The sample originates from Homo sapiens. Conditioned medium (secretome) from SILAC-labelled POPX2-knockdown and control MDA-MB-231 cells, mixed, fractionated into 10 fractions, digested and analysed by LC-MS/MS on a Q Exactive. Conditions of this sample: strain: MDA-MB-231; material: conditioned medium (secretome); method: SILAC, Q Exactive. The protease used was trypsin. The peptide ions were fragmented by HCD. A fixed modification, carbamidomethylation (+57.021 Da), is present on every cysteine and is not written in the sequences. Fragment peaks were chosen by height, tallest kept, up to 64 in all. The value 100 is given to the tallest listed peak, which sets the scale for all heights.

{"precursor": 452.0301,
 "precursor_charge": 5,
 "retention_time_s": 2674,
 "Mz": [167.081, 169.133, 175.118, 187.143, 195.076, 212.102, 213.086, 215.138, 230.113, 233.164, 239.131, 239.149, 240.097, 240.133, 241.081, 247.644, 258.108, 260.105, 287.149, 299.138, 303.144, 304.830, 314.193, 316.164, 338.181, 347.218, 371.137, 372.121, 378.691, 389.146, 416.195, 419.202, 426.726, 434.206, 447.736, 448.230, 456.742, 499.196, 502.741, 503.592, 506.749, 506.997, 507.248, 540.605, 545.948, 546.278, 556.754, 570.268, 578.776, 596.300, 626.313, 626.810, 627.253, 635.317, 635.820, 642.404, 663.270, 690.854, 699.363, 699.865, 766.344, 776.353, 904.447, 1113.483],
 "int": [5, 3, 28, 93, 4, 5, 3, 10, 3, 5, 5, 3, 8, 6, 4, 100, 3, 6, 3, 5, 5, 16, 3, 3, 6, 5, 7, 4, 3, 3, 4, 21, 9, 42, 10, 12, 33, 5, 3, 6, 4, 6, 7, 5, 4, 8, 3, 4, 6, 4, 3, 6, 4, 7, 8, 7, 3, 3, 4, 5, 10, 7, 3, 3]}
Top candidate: TIQEMQQKLEDFRDYRR 0.90
Modifications: none; Molecular formula: C96H154N30O31S; Mass error: +1.1 ppm; Explained intensity: 65%; Order not fixed by the main ion series: T1-I2, Q3-Q7, E10-D11, F12-D14, Y15-R16
Marked peaks:
mz,ion
175.118,y1
247.644,y3++
456.742,y6++
304.830,y6+++
578.776,y8++
635.317,y9++
699.363,y10++
215.138,b2
314.193,y2-NH3
239.131,y3-NH3++
447.736,y6-H2O++
448.230,y6-NH3++
570.268,y8-NH3++
626.313,y9-H2O++
626.810,y9-NH3++
690.854,y10-NH3++
187.143,a2
230.113,internal QE-CO
240.097,internal QE-H2O
258.108,internal QE
260.105,internal MQ
371.137,internal QEM-H2O
389.146,internal QEM
419.202,internal DFR
635.820,y9++ isotope
699.865,y10++ isotope